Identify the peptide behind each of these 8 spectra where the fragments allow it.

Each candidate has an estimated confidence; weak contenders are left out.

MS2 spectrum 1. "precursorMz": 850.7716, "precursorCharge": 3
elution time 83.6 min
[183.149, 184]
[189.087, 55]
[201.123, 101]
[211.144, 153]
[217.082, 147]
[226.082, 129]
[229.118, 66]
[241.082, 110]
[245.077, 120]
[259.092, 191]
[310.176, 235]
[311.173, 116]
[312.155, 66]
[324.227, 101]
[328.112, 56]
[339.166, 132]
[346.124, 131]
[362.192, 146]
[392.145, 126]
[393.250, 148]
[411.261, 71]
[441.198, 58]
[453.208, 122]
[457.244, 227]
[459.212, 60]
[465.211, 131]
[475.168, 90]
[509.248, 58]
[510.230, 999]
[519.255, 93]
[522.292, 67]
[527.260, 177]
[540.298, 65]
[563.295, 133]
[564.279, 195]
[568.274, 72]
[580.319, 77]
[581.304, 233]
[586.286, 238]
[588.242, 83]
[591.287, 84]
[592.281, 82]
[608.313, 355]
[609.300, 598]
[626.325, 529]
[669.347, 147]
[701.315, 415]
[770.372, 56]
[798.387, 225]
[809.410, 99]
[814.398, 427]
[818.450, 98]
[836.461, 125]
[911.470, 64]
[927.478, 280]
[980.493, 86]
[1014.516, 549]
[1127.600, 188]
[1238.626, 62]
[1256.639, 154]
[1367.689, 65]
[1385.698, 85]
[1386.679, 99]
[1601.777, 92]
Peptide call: (cam)-QGLNGVPILSEEELSLLDEFYK (weak)
Explained peaks: 183.15 int(PI-CO); 189.09 int(SE-CO); 201.12 int(LS); 211.14 int(PI); 217.08 int(SE); 226.08 b2-NH3; 229.12 int(LD); 241.08 int(EE-H2O); 245.08 int(DE); 259.09 int(EE); 310.18 y2; 324.23 int(PIL); 328.11 int(SEE-H2O); 339.17 b3-NH3; 346.12 int(SEE); 392.15 int(DEF); 411.26 int(PILS); 453.21 b4-NH3; 457.24 y3; 475.17 int(SEEE); 509.25 b5-H2O; 510.23 b5-NH3; 527.26 b5; 540.30 int(PILSE); 568.27 y4-H2O; 586.29 y4; 608.31 b6-H2O; 609.30 b6-NH3; 626.33 b6; 669.35 int(PILSEE); 701.32 y5; 814.40 y6; 818.45 b8-H2O; 836.46 b8; 927.48 y7; 1014.52 y8; 1127.60 y9; 1238.63 y10-H2O; 1256.64 y10

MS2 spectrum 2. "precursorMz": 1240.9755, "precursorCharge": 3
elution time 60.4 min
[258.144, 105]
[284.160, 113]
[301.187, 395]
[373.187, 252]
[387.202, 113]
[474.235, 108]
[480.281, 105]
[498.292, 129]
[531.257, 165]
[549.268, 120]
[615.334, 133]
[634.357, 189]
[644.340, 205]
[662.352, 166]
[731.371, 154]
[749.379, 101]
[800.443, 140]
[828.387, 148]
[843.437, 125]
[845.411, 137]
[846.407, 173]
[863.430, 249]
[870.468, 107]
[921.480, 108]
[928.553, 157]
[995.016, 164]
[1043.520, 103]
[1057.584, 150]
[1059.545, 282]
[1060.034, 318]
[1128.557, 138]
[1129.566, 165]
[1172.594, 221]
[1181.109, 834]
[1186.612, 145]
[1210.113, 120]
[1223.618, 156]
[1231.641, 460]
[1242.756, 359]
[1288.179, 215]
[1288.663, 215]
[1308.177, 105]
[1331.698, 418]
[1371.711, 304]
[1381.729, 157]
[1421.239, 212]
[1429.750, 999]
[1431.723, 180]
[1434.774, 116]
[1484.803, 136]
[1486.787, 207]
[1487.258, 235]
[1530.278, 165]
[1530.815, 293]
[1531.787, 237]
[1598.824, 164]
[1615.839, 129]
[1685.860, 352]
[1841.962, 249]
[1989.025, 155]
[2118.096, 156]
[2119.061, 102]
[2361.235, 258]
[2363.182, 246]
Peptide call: FGLSSGLSNPVSLTPFQFGVSNLGQEEKKEELPK(cam) (weak) or FGLSSGLSNPVSLTPFQFGVSNLGQEEKK(cam)EELPK (very weak)
Explained peaks, taking the likeliest candidate: 258.14 int(EK); 284.16 y2-NH3; 301.19 y2; 373.19 int(PFQ); 387.20 b4-H2O; 474.24 b5-H2O; 498.29 int(PVSLT); 531.26 b6-H2O; 549.27 b6; 634.36 a7; 644.34 b7-H2O; 662.35 b7; 731.37 b8-H2O; 749.38 b8; 800.44 y6; 843.44 y14++; 845.41 b9-H2O; 846.41 b9-NH3; 863.43 b9; 921.48 y16++; 928.55 y7; 995.02 y17++; 1057.58 y8; 1059.55 b11; 1128.56 b12-H2O; 1129.57 b12-NH3; 1172.59 y20-NH3++; 1181.11 y20++; 1186.61 y9; 1231.64 y21++; 1288.18 y22++; 1331.70 y23++; 1371.71 y11; 1421.24 y25-NH3++; 1429.75 y25++; 1484.80 y12; 1486.79 y26++; 1530.28 y27++; 1598.82 y13; 1685.86 y14; 1841.96 y16; 1989.03 y17; 2361.24 y20

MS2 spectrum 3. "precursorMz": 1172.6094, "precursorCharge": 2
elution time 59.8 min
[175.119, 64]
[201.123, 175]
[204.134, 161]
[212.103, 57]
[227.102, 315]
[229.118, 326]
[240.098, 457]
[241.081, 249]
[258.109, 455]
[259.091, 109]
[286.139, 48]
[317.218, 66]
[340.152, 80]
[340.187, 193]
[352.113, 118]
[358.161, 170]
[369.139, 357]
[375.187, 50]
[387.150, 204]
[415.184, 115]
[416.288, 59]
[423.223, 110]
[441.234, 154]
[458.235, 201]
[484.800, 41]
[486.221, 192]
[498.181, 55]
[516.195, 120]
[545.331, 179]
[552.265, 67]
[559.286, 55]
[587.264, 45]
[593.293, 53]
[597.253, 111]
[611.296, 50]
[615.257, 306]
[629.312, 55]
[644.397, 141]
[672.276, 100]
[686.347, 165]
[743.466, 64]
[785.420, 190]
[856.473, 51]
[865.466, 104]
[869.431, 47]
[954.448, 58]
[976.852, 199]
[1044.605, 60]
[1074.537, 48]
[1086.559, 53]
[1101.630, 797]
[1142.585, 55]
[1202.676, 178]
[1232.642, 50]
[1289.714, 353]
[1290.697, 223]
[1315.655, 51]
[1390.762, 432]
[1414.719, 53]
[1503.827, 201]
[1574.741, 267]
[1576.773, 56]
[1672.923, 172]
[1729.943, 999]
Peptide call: unidentified

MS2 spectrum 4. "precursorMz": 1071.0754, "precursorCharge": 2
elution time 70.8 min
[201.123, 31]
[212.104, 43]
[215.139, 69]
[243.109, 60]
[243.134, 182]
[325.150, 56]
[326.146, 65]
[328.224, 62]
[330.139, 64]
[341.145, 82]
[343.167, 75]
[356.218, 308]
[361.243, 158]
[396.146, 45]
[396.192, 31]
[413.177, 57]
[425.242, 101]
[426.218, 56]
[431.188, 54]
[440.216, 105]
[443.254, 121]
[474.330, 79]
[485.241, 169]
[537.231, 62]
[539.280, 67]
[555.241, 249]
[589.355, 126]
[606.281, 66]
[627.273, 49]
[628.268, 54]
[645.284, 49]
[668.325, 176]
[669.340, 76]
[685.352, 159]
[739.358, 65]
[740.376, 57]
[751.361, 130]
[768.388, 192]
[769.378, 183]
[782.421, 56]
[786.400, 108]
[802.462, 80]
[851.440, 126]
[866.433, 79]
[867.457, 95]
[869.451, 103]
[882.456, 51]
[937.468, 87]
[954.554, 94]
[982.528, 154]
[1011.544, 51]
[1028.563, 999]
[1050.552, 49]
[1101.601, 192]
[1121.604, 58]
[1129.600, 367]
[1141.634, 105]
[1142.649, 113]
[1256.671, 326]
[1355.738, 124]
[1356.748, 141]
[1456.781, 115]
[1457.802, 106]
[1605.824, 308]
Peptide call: (fo)-TILSNQTVDIPENVDITLK (moderate) or T(fo)ILSNQTVDIPENVDITLK (very weak)
Protein match: Large ribosomal subunit protein uL6 (RPL9, P32969)
Taxon: Homo sapiens
Explained peaks, taking the likeliest candidate: 201.12 int(LS); 215.14 a2; 243.11 int(NQ); 243.13 b2; 328.22 a3; 330.14 int(SNQ); 341.15 int(PEN); 356.22 b3; 361.24 y3; 425.24 b4-H2O; 431.19 int(SNQT); 440.22 int(PENV); 443.25 b4; 474.33 y4; 539.28 b5-H2O; 555.24 int(PENVD); 589.36 y5; 668.33 b6-NH3; 685.35 b6; 768.39 b7-H2O; 769.38 b7-NH3; 786.40 b7; 802.46 y7; 867.46 b8-H2O; 1011.54 y9-NH3; 1028.56 y9; 1141.63 y10; 1256.67 y11; 1355.74 y12; 1356.75 y12 isotope; 1456.78 y13

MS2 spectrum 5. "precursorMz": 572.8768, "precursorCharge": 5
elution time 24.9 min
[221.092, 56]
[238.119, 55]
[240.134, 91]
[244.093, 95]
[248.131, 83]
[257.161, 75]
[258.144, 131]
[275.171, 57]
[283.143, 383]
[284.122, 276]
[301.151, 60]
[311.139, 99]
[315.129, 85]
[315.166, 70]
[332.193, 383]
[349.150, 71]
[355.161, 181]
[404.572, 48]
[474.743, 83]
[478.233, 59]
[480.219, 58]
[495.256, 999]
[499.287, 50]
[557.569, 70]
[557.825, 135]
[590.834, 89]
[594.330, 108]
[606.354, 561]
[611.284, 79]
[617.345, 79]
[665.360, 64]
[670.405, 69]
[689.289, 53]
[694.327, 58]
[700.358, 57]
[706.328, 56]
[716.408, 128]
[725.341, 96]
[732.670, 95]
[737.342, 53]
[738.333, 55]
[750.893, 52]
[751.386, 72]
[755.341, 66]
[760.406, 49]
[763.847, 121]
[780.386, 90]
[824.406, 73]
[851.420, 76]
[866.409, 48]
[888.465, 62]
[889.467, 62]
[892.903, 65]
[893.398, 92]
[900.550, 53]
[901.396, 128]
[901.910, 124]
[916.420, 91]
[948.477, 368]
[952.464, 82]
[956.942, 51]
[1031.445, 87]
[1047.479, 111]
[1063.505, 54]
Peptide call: FYGKN(deam)SSYVHGGLDSNGKPADAVYGQK (strong)
Modified residues: deamidation on N5
Molecular formula: C127H186N34O42
Protein match: Ras GTPase-activating protein-binding protein 1 (G3BP1, Q13283)
Taxon: Homo sapiens
Stretches of unproven order: F1-Y2, G3-N5, S6-V9, H10-L13, S15-G17, Q26-K27
Explained peaks: 221.09 int(YG); 248.13 y4++; 257.16 y2-H2O; 258.14 y2-NH3; 275.17 y2; 283.14 a2; 284.12 int(PAD); 301.15 int(GKN(deam)); 311.14 b2; 315.17 y3-NH3; 332.19 y3; 349.15 int(YGQ); 355.16 int(PADA); 474.74 y9++; 478.23 y4-NH3; 495.26 y4; 594.33 y5; 611.28 b5; 665.36 y6; 694.33 b20+++; 706.33 b13++; 732.67 b21+++; 755.34 b14-NH3++; 763.85 b14++; 780.39 y7; 851.42 y8; 892.90 b17++; 893.40 b17++ isotope; 948.48 y9; 956.94 b18++; 1047.48 b9

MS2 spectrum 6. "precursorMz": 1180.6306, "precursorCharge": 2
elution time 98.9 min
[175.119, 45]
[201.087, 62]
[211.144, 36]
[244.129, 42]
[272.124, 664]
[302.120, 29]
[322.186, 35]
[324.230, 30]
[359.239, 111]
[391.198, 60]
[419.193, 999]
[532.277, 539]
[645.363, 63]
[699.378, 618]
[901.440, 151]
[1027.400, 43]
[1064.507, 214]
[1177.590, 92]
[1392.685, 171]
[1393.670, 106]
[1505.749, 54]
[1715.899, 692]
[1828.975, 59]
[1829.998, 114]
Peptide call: (fo)-TAAFLLPILSQIYSDGPGEALR (strong)
Modified residues: formylation on the N-terminus
Molecular formula: C108H170N26O33
Protein match: ATP-dependent RNA helicase DDX3X (DDX3X, O00571)
Taxon: Homo sapiens
Stretches of unproven order: T1-A2, P7-I8, S10-Q11, S14-D15, G16-E19, A20-L21
Explained peaks: 175.12 y1; 201.09 b2; 211.14 int(LP); 244.13 a3; 272.12 b3; 324.23 int(LLP); 359.24 y3; 391.20 a4; 419.19 b4; 532.28 b5; 645.36 b6; 699.38 y7; 901.44 y9; 1064.51 y10; 1177.59 y11; 1392.69 y13; 1505.75 y14; 1715.90 y16; 1828.98 y17

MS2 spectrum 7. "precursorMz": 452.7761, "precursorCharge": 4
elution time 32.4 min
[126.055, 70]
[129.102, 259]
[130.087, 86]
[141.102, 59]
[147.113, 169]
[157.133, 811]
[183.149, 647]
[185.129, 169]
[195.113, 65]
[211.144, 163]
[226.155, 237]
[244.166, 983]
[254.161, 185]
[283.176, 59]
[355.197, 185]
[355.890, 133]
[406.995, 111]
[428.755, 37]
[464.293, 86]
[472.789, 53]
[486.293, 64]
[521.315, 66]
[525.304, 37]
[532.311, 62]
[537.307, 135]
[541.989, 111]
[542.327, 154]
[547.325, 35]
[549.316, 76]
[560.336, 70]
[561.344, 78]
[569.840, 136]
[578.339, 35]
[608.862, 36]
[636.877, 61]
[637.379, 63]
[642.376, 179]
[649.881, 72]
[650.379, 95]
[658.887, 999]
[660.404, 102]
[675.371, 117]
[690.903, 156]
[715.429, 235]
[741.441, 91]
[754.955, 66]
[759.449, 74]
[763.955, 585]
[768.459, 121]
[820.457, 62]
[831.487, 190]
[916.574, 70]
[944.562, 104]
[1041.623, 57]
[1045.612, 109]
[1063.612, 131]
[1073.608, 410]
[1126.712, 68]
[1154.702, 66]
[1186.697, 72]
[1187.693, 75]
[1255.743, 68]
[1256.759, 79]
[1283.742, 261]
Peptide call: ALPPLPRPPTPK(cam)LEPK (moderate)
Explained peaks: 129.10 y1-H2O; 130.09 y1-NH3; 147.11 y1; 157.13 a2; 183.15 int(LP-CO); 185.13 b2; 195.11 int(PP); 211.14 int(LP); 226.16 y2-H2O; 244.17 y2; 254.16 int(PR); 283.18 int(PK(cam)); 355.20 y3-H2O; 486.29 y4; 525.30 int(PK(cam)LE); 532.31 y9++; 541.99 y14+++; 542.33 y14+++ isotope; 549.32 int(PRPPT); 560.34 b11-H2O++; 649.88 y11-H2O++; 650.38 y11-NH3++; 658.89 y11++; 715.43 y12++; 754.96 y13-H2O++; 763.96 y13++; 768.46 y6; 831.49 b15++; 1045.61 y9-H2O; 1063.61 y9

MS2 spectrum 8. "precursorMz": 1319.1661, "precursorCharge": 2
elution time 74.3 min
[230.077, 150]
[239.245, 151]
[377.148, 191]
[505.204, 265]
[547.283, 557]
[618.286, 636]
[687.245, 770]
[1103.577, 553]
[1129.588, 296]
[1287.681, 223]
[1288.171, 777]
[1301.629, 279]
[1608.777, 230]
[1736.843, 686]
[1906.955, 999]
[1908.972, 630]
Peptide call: NDFQLIGIQD(cam)GYLSLLQDSGEVR (very weak)
Explained peaks: 230.08 b2; 377.15 b3; 505.20 b4; 547.28 y5; 618.29 b5; 1103.58 y10; 1608.78 y14; 1736.84 y15; 1906.96 y17

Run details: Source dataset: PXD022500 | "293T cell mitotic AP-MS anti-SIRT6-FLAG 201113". The sample originates from Homo sapiens. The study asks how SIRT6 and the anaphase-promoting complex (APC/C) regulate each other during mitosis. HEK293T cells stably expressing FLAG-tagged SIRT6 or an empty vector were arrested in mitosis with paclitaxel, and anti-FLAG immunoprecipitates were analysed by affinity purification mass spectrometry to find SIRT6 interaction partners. Paclitaxel-arrested 293T cells lysed, anti-FLAG immunoprecipitation, SDS-PAGE, in-gel tryptic digestion; nano-LC C18 120 min gradient, Q Exactive HF-X DDA, ion trap CID MS/MS; Sequest HT/Proteome Discoverer and SAINT scoring. Sample conditions: strain: HEK293T; material: cells; treatment: paclitaxel (mitotic arrest); time: mitosis; medium: DMEM with 10% fetal bovine serum; extract: anti-FLAG immunoprecipitation, in-gel digest. Cleaved with trypsin. Dissociation method: HCD.